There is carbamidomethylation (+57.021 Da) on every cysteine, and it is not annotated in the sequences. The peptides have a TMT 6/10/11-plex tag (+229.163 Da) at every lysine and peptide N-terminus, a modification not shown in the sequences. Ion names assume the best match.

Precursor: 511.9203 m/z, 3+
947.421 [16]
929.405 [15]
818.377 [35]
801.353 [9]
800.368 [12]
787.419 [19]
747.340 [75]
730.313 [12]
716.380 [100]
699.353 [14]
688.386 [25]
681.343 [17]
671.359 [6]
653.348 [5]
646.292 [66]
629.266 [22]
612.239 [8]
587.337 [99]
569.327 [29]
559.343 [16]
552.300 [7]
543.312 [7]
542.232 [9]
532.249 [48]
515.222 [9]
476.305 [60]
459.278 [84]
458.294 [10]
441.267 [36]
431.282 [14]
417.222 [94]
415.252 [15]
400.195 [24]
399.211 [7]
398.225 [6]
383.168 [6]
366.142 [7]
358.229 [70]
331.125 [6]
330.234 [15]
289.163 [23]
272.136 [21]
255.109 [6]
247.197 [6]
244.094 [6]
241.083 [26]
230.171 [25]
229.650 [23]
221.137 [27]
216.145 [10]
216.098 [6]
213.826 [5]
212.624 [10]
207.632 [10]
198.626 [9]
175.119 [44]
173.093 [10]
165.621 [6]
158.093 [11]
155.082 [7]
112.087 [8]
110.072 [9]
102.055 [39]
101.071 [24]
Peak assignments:
y1+ +R	175.119
y2+ +N	289.163
y3+ +Q	417.222
y4+ +D	532.249
y5+ +N	646.292
y6+ +T	747.340
y7+ +A	818.377
y8+ +E	947.421
b1+ +Q	358.229
b2+ +T	459.278
b3+ +Q	587.337
b4+ +E	716.380
b5+ +A	787.419
y1-NH3+	158.093
y2-NH3+	272.136
y3-H2O+	399.211
y3-NH3+	400.195
y4-NH3+	515.222
y5-NH3+	629.266
y6-NH3+	730.313
y7-H2O+	800.368
y7-NH3+	801.353
y8-H2O+	929.405
b2-H2O+	441.267
b3-H2O+	569.327
b4-NH3+	699.353
a1+	330.234
a2+	431.282
a3+	559.343
a4+	688.386
internal AT-H2O	155.082
internal AT	173.093
internal TN	216.098
internal DQ	244.094
internal TND	331.125
immonium Q	101.071
immonium E	102.055
immonium R-NH3	112.087
intact tag	230.171
Suggested sequence: QTQEATNDQNR
Reliability: confident, 99%
Molecular formula: C57[13C]4H101N20[15N]O25
Share of listed intensity explained: 79%
Protein: Cornulin (CRNN, Q9UBG3)
Species: Homo sapiens
Neutral mass: 1532.739 Da

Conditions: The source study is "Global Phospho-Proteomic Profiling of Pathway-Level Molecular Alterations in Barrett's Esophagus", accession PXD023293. Species: Homo sapiens. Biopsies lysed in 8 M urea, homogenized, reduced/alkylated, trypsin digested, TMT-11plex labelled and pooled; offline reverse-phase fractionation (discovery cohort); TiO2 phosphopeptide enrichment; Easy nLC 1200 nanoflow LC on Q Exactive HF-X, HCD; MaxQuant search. The sample: material: esophageal biopsy; multiplexed: Barrett's esophagus, paired adjacent normal and non-Barrett's control biopsies. The peptides come from proteins digested with trypsin. Spectrometer: Q Exactive HF-X. Fragment m/z values are singly charged equivalents where a charge could be assigned, and as recorded otherwise.